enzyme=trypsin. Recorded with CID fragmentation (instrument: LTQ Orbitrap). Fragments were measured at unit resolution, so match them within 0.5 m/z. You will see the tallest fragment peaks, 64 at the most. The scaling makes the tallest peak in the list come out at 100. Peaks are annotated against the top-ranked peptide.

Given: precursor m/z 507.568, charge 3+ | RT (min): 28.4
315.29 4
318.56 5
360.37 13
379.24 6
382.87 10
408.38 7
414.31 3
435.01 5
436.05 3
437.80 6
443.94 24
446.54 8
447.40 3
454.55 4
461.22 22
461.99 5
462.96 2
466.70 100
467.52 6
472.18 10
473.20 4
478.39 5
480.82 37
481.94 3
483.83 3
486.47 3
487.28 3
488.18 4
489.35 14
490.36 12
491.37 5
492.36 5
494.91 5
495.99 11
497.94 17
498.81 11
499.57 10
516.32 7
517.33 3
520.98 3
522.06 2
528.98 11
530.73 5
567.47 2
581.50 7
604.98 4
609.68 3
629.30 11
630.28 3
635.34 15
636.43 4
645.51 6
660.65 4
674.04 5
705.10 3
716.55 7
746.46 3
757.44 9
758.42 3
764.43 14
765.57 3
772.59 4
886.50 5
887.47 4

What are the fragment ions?
y3 360.37; y4 461.22; y5 635.34; y6 764.43; y6++ 382.87; b4 516.32; b5 629.30; b6 757.44; b6++ 379.24; b7 886.50; b7++ 443.94; b4 13C 517.33; b5 13C 630.28; y5 13C 636.43; b6 13C 758.42; y6 13C 765.57; b7 13C 887.47

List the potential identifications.
HNTYLQEC[Propionamide]TGQR (strong)